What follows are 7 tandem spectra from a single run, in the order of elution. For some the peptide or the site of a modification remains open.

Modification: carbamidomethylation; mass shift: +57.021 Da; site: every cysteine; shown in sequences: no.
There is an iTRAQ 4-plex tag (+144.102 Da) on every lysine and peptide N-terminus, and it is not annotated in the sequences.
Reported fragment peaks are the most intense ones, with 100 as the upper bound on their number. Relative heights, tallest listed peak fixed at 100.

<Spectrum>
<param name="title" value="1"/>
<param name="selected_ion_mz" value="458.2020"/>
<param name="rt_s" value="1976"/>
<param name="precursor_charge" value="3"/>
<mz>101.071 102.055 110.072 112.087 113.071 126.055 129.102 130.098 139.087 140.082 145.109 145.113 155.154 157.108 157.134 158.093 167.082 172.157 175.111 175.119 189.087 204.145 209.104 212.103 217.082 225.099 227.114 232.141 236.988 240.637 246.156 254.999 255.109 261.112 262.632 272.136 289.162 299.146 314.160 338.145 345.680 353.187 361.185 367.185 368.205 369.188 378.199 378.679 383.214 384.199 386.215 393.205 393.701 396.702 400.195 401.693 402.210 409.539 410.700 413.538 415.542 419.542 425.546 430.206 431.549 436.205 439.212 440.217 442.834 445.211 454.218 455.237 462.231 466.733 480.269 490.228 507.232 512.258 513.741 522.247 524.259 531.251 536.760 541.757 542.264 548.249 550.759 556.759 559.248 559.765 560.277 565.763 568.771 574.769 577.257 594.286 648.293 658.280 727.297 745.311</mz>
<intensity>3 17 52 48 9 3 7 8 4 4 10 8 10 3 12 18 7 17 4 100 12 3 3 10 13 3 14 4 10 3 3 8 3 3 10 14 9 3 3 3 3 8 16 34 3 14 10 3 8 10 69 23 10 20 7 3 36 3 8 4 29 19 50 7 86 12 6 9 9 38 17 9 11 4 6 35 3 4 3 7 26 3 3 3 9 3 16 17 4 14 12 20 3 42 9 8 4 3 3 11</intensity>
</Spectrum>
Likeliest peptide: SEESRSS(ph)PNR, near certain
Peak labels: imm. E at 102.055, imm. R-NH3 at 112.087, tag ion at 145.109, y1-H2O at 157.108, y1-NH3 at 158.093, y1 at 175.119, a1 at 204.145, b1 at 232.141, y2-NH3 at 272.136, y2 at 289.162, y8(3+) at 338.145, b2 at 361.185, b5(2+) at 367.185, y3-H2O at 368.205, y3-NH3 at 369.188, y3 at 386.215, y7-H3PO4(2+) at 393.205, b6-H2O(2+) at 401.693, b6(2+) at 410.700, parent-H3PO4(3+) at 425.546, b7-H3PO4(2+) at 445.211, y4-H3PO4 at 455.237, a3 at 462.231, b3 at 490.228, y9-H3PO4(2+) at 522.247, y5-H3PO4 at 542.264, b9-H3PO4(2+) at 550.759, b4-H2O at 559.248, b4 at 577.257

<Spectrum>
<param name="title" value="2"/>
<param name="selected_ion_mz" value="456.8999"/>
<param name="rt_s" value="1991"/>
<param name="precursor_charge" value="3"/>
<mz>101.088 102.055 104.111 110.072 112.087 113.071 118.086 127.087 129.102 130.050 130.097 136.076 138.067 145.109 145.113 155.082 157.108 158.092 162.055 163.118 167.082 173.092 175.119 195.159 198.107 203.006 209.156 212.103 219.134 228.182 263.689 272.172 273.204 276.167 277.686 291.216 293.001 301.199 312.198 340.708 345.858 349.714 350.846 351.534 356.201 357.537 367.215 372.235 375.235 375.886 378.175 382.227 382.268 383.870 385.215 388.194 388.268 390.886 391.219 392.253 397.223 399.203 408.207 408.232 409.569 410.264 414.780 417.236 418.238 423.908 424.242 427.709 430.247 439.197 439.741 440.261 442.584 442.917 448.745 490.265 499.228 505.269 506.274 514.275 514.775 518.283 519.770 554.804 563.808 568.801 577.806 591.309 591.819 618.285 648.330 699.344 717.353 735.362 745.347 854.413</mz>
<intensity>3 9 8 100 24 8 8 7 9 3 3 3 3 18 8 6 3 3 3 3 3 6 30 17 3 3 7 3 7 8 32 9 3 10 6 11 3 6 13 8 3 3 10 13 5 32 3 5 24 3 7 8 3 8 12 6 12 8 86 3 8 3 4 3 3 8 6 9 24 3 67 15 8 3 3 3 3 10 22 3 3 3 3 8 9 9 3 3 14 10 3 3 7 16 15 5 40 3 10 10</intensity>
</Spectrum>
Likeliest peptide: KHS(ph)GTDRTV, near certain
Peak labels: imm. H at 110.072, imm. R-NH3 at 112.087, y1 at 118.086, tag ion at 145.109, b1(2+) at 209.156, y2 at 219.134, b2(2+) at 277.686, b3-H3PO4(2+) at 312.198, b4-H3PO4(2+) at 340.708, y3 at 375.235, parent-H3PO4(3+) at 424.242, y8-H3PO4(2+) at 427.709, b6-H3PO4(2+) at 448.745, y4 at 490.265, y5 at 591.309, y6 at 648.330, y7-H3PO4 at 717.353, y8-H3PO4 at 854.413

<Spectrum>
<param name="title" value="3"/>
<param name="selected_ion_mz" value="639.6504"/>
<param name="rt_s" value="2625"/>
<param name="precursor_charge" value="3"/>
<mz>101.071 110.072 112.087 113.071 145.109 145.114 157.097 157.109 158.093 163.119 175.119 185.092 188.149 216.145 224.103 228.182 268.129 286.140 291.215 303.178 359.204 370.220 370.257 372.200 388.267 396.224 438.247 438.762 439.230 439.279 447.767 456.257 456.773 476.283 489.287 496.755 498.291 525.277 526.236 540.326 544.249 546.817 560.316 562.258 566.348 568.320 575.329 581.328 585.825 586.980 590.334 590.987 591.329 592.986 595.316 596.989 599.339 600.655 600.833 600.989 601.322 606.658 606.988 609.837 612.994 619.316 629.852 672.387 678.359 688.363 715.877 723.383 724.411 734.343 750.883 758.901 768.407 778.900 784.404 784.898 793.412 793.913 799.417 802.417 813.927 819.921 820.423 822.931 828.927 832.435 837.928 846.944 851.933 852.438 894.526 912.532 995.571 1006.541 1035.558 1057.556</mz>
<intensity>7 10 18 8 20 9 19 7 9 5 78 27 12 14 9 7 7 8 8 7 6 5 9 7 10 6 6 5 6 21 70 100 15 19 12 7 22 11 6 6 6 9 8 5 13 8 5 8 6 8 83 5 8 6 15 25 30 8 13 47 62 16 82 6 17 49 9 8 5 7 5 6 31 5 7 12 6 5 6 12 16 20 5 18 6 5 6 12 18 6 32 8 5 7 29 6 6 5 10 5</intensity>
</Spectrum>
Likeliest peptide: ASS(ph)GDRLKDTGSAQR, likely; AS(ph)SGDRLKDTGSAQR, long shot
The peaks do not settle the modification site.
Peak labels (top candidate): imm. Q at 101.071, imm. R-NH3 at 112.087, tag ion at 145.109, y1-H2O at 157.109, y1-NH3 at 158.093, y1 at 175.119, a1 at 188.149, b1 at 216.145, b2 at 303.178, b3-H3PO4 at 372.200, b5-H3PO4 at 544.249, y9(2+) at 560.316, b9-H3PO4(2+) at 600.833, parent-H3PO4(3+) at 606.988, y6 at 619.316, y10-NH3(2+) at 629.852, y12-NH3(2+) at 715.877, b12-H3PO4(2+) at 723.383, y7 at 734.343, b13-H3PO4(2+) at 758.901, y14-H3PO4(2+) at 802.417, b14-H3PO4(2+) at 822.931, y8 at 1006.541

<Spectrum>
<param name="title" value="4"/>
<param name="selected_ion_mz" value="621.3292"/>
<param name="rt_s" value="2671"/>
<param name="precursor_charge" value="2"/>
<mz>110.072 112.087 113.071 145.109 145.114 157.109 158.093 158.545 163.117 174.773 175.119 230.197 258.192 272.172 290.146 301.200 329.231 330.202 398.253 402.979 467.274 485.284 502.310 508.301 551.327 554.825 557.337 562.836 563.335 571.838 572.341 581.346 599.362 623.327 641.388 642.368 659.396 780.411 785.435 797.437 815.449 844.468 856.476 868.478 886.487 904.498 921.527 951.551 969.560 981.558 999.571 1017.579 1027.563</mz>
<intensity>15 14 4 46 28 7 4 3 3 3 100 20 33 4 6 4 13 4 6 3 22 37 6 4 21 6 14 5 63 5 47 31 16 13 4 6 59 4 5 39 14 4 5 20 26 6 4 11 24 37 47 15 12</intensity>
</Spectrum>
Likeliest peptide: LASS(ph)PKDR, very likely; LAS(ph)SPKDR, long shot
The peaks do not settle the modification site.
Peak labels (top candidate): imm. R-NH3 at 112.087, tag ion at 145.109, y1-H2O at 157.109, y1-NH3 at 158.093, y1 at 175.119, a1 at 230.197, b1 at 258.192, y2 at 290.146, b2 at 329.231, y4(2+) at 330.202, b3-H2O at 398.253, b4-H3PO4 at 485.284, parent-H3PO4(2+) at 572.341, y4-H2O at 641.388, y4-NH3 at 642.368, y4 at 659.396, y6-H3PO4 at 815.449, y7-H3PO4 at 886.487, b7-H3PO4 at 969.560

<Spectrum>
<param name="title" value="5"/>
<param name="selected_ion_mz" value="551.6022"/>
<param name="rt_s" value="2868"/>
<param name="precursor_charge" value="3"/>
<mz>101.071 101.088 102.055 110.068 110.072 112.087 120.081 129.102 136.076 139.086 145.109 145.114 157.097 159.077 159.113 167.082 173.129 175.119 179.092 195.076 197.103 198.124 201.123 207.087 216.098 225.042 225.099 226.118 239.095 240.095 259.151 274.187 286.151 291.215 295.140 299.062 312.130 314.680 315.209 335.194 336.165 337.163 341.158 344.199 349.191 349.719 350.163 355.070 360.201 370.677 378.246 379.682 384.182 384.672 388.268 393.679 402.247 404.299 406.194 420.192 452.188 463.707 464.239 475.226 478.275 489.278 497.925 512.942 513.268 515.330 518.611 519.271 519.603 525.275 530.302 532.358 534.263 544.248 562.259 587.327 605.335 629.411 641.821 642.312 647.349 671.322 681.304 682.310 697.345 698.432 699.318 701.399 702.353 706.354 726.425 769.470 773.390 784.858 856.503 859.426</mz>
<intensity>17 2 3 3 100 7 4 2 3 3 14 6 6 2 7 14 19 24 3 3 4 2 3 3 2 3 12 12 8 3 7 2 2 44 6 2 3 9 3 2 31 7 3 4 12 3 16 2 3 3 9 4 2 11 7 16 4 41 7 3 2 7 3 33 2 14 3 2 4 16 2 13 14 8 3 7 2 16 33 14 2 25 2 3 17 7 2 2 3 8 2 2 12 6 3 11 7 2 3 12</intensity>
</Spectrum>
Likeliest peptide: NTDSHSAS(ph)PQLK, very likely
Peak labels: imm. Q at 101.071, imm. H at 110.072, tag ion at 145.109, int. SA at 159.077, int. SH-CO at 197.103, int. PQ-CO at 198.124, int. SH-H2O at 207.087, int. SH at 225.099, int. PQ at 226.118, b1 at 259.151, y1-NH3 at 274.187, y1 at 291.215, int. SHS at 312.130, y4(2+) at 315.209, b5-H2O(2+) at 341.158, y5-H3PO4(2+) at 349.719, b5(2+) at 350.163, b2 at 360.201, b6-H2O(2+) at 384.672, b6(2+) at 393.679, y2 at 404.299, b7-H2O(2+) at 420.192, b8-H3PO4(2+) at 463.707, b3 at 475.226, y3-NH3 at 515.330, y3 at 532.358, a4 at 534.263, b4-H2O at 544.248, b4 at 562.259, y4 at 629.411, a5 at 671.322, b5-H2O at 681.304, y5-H3PO4 at 698.432, b5 at 699.318, y6-H3PO4 at 769.470, y7-H3PO4 at 856.503

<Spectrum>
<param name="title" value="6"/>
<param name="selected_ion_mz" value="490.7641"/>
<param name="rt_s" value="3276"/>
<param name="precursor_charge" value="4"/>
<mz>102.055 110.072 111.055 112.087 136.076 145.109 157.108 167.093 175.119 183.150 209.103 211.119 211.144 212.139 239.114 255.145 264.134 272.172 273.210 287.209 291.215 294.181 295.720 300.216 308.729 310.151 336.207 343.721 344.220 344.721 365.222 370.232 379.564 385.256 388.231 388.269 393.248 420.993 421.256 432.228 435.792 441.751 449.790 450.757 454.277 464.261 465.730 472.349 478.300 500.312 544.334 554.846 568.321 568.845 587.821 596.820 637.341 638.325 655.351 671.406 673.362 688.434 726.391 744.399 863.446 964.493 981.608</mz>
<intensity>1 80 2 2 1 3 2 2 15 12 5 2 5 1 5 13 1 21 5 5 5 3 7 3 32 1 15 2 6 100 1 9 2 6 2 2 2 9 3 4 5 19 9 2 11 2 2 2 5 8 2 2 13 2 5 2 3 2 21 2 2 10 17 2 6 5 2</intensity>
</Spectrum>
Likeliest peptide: RKDPLTHASNS(ph)LPR, near certain
Peak labels: imm. H at 110.072, imm. R-NH3 at 112.087, tag ion at 145.109, y1-H2O at 157.108, y1 at 175.119, int. PL-CO at 183.150, int. HA at 209.103, int. TH-CO at 211.119, int. PL at 211.144, int. TH at 239.114, y2-NH3 at 255.145, y2 at 272.172, b2(2+) at 287.209, int. THA at 310.151, b3-NH3(2+) at 336.207, b3(2+) at 344.721, b7(3+) at 379.564, y3 at 385.256, int. KD at 388.231, b4(2+) at 393.248, y8-H3PO4(2+) at 432.228, b5(2+) at 449.790, y4-H3PO4 at 454.277, b6(2+) at 500.312, y5-H3PO4 at 568.321, b7(2+) at 568.845, y11-H3PO4(2+) at 587.821, y6-H3PO4 at 655.351, b3-NH3 at 671.406, b3 at 688.434, y7-H3PO4 at 726.391, y8-H3PO4 at 863.446, y9-H3PO4 at 964.493, b6-H2O at 981.608

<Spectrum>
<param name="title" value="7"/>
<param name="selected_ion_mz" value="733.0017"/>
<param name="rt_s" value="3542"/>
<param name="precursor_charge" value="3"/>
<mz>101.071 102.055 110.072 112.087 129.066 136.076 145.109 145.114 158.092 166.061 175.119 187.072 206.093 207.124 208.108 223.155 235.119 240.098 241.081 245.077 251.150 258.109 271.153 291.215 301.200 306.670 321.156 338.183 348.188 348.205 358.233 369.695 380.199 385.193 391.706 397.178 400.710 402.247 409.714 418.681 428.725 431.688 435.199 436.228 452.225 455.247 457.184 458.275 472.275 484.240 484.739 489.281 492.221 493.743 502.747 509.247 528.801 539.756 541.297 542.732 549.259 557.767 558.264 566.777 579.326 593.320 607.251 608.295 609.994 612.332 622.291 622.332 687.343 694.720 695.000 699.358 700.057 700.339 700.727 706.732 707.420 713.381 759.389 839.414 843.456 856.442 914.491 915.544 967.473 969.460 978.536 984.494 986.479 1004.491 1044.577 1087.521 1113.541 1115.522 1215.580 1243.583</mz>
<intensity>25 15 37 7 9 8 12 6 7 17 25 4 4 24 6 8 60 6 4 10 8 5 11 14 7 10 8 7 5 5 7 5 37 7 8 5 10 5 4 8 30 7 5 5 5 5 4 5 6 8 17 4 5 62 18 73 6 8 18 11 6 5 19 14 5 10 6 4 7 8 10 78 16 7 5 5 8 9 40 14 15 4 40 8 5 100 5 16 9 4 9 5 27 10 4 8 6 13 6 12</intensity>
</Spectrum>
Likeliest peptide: GRNS(ph)ATSADEQPHIGNYR, near certain
Peak labels: imm. Q at 101.071, imm. E at 102.055, imm. H at 110.072, imm. R-NH3 at 112.087, imm. Y at 136.076, tag ion at 145.109, y1-NH3 at 158.092, y1 at 175.119, int. AD at 187.072, int. PH-CO at 207.124, int. HI-CO at 223.155, int. PH at 235.119, int. EQ-H2O at 240.098, int. DE at 245.077, int. HI at 251.150, int. EQ at 258.109, b4-H3PO4(2+) at 271.153, b5-H3PO4(2+) at 306.670, y2-NH3 at 321.156, y2 at 338.183, int. PHI at 348.205, b2 at 358.233, y6(2+) at 380.199, b6-H2O(2+) at 397.178, b7-H3PO4(2+) at 400.710, y7(2+) at 428.725, y3-NH3 at 435.199, b8-H3PO4(2+) at 436.228, y3 at 452.225, b3-NH3 at 455.247, b3 at 472.275, y8-NH3(2+) at 484.240, y4-NH3 at 492.221, b9-H3PO4(2+) at 493.743, y4 at 509.247, b4-H3PO4 at 541.297, b9(2+) at 542.732, b10-H3PO4(2+) at 558.264, b10(2+) at 607.251, b5-H3PO4 at 612.332, b11-H3PO4(2+) at 622.291, y5 at 622.332, parent-H3PO4(3+) at 700.339, b6-H3PO4 at 713.381, y6 at 759.389, y7-NH3 at 839.414, y7 at 856.442, y8-NH3 at 967.473, y8 at 984.494, b9-H3PO4 at 986.479, y9 at 1113.541, b10-H3PO4 at 1115.522, b11-H3PO4 at 1243.583

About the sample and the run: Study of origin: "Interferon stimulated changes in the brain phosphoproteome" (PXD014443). Sample origin: Mus musculus. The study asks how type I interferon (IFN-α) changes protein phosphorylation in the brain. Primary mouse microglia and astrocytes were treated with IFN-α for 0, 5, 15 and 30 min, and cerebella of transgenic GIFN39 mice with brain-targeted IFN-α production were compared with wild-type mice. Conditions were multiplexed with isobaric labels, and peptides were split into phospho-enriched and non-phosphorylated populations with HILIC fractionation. Recorded for this sample: material: primary astrocytes; extract: singly phosphorylated peptides; fraction: 2. Digested with trypsin. Acquisition was done on Q Exactive.